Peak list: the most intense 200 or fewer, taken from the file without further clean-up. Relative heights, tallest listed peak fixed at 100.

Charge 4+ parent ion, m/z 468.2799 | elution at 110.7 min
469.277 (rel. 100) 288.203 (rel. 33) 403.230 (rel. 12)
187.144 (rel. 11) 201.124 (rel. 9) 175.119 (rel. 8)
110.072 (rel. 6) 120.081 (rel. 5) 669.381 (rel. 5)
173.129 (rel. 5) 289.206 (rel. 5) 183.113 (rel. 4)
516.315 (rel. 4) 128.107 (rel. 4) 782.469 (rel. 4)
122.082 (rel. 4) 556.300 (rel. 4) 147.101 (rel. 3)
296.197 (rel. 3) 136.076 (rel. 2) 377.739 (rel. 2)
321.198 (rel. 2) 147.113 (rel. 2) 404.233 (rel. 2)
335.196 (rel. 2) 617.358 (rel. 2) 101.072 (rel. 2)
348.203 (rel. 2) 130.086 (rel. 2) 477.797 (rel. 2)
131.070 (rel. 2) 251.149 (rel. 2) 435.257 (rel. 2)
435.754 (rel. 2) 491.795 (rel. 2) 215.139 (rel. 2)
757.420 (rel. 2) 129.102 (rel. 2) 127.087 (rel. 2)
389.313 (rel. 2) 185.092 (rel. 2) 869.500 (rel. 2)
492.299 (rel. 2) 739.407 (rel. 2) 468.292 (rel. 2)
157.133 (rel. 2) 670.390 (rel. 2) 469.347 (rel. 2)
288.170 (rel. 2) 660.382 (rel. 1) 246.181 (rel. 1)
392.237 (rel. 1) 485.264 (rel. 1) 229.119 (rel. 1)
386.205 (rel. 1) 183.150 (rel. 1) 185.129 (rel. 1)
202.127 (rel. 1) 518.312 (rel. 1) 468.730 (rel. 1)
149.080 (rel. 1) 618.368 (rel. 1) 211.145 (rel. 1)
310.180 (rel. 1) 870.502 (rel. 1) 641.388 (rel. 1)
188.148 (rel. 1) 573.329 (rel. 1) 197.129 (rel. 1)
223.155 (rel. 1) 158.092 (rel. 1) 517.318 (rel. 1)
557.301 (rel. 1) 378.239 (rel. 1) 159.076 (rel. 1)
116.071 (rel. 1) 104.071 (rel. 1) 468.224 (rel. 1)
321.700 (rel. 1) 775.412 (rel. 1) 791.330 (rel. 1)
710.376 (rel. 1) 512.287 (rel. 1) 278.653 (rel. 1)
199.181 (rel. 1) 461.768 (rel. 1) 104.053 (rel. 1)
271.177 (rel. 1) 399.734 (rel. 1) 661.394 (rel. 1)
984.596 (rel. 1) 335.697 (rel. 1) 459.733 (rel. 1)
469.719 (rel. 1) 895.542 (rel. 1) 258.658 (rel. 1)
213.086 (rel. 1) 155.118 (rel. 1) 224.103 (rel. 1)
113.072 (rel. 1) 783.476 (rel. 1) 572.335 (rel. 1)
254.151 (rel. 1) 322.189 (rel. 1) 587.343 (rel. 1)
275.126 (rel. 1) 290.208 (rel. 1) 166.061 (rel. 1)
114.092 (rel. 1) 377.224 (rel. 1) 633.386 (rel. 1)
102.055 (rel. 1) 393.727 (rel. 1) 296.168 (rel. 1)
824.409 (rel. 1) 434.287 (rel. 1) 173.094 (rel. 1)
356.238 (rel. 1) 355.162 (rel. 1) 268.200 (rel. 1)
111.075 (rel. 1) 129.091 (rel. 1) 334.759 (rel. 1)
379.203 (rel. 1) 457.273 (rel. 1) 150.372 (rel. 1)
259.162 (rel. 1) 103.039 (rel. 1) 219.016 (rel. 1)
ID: VTLPLHHALIGTTLDIR
Confidence: near certain
Lower-ranked matches: nothing close
Modified residues: none | Chemical formula: C85H144N24O23 | Calculated monoisotopic mass: 1869.0836 Da | Explained intensity: 43% | Bonds covered: 9 of 16 | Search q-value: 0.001 | Neutral mass: 1869.090 Da
Labelled peaks:
288.20 y2
403.23 y3
187.14 int TL-28
201.12 b2
175.12 y1
110.07 H immonium
669.38 int PLHHAL
173.13 a2
289.21 y2 M+1
183.11 b2-18
516.32 y4
556.30 int PLHHA
296.20 b3-18
404.23 y3 M+1
617.36 y5
348.20 int PLH
251.15 int LH
435.26 b8(2+)
491.80 b9(2+)
215.14 int TL
757.42 y7-18
869.50 b8
492.30 b9(2+) M+1
157.13 int AL-28
670.39 int PLHHAL M+1
485.26 int PLHH
229.12 int LD
386.21 y3-17
183.15 int LP-28
185.13 int AL
202.13 b2 M+1
211.15 int LP
870.50 b8 M+1
188.15 int TL-28 M+1
197.13 int TL-18
223.16 int LH-28
158.09 y1-17
517.32 y4 M+1
557.30 int PLHHA M+1
159.08 int GT
271.18 y2-17
399.73 b7(2+)
258.66 y4(2+)
322.19 int HAL
275.13 int HH
290.21 y2 M+2
111.08 H immonium M+1

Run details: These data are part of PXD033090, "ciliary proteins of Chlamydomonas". The sample was obtained from Chlamydomonas reinhardtii. The sample: strain: 21gr (CC-1690, mt+); genotype: wild type; material: cilia. The sample was digested using trypsin. Instrument: Q Exactive HF; fragmentation: HCD.